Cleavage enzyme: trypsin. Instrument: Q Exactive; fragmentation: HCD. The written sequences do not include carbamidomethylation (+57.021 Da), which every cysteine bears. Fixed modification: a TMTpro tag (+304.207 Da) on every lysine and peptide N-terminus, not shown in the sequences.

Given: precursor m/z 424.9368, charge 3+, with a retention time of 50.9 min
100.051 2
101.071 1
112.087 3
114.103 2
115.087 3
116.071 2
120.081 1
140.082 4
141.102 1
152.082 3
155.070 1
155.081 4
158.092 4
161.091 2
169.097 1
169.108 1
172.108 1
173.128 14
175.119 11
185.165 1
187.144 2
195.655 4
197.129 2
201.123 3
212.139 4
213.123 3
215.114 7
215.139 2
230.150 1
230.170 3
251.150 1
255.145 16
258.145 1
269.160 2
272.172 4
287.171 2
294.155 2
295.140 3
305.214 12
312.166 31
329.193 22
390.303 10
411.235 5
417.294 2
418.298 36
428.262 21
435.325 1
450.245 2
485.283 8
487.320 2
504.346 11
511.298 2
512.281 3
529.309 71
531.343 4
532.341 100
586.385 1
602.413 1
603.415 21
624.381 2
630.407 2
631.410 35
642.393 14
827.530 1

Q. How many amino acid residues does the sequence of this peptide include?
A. 9 amino acid residues.

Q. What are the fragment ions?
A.
112.087,Imm-R-NH3
155.081,GP internal
158.092,y1-NH3
173.128,TV-CO internal
175.119,y1
187.144,IT-CO internal
197.129,IT-H2O internal
201.123,TV internal
215.139,IT internal
255.145,y2-NH3
258.145,TVG internal
272.172,y2
305.214,whole tag
312.166,y3-NH3
329.193,y3
390.303,a1
411.235,y4-NH3
418.298,b1
428.262,y4
504.346,a2
511.298,y5-H2O
512.281,y5-NH3
529.309,y5
532.341,b2
603.415,a3
624.381,y6-H2O
631.410,b3
642.393,y6
827.530,b5-H2O

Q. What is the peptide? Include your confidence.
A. LNVITVGPR
Probability: 99%

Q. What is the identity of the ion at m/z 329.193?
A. That peak, m/z 329.193, is y3: the last 3 residues (GPR), charge 1+.

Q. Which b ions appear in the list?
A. b1, b2 and b3.

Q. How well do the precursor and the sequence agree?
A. Theoretical m/z = 424.9368, thus error = 0.0 ppm.

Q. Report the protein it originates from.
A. Catalase (CAT, P04040), residues 39 to 47.